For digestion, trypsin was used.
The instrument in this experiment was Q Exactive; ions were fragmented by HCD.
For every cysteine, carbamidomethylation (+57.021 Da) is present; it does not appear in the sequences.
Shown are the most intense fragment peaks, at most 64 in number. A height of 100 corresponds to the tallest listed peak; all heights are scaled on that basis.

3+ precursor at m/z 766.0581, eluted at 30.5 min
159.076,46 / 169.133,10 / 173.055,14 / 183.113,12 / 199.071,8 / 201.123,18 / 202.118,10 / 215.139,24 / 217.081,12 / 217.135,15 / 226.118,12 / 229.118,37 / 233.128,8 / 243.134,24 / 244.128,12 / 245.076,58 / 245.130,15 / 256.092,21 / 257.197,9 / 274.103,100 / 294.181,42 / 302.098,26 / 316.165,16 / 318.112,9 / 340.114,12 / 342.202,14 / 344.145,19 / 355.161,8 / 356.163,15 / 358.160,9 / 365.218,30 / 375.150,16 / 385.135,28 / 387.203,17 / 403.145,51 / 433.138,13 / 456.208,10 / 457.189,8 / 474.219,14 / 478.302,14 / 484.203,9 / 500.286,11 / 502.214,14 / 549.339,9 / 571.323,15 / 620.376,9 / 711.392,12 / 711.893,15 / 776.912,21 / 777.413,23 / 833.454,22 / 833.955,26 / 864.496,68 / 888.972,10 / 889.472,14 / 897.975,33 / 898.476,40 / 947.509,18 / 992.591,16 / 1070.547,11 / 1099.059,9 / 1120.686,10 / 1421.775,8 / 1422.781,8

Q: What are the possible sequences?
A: TGDEVELMADDKKPFAALAFK
Match confidence: 99%

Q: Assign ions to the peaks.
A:
b2: 159.076
internal-GD: 173.055
y3 2+: 183.113
internal-EV-CO: 201.123
internal-EL-CO: 215.139
internal-DE-CO: 217.081
internal-LM-CO: 217.135
internal-EV: 229.118
internal-EL: 243.134
internal-DK: 244.128
internal-DE: 245.076
internal-LM: 245.130
b3-H2O: 256.092
internal-KK: 257.197
b3: 274.103
y2: 294.181
internal-GDE: 302.098
internal-PFA: 316.165
internal-MAD: 318.112
internal-VEL: 342.202
internal-DEV: 344.145
internal-EVE: 358.160
y3: 365.218
a4: 375.150
b4-H2O: 385.135
internal-PFAA: 387.203
b4: 403.145
internal-MADD: 433.138
a5: 474.219
y4: 478.302
b5-H2O: 484.203
internal-PFAAL: 500.286
b5: 502.214
y5: 549.339
internal-PFAALA: 571.323
y6: 620.376
y13 2+: 711.392
y13 2+ isotope: 711.893
y14 2+: 776.912
y14 2+ isotope: 777.413
y15 2+: 833.454
y15 2+ isotope: 833.955
y8: 864.496
y16-H2O 2+: 888.972
y16-H2O 2+ isotope: 889.472
y16 2+: 897.975
y16 2+ isotope: 898.476
y17 2+: 947.509
y9: 992.591
y10: 1120.686
y13: 1421.775
y13 isotope: 1422.781

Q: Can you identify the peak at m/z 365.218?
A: The ion observed at m/z 365.218 is y3. It represents the last 3 residues (AFK), charge 1+.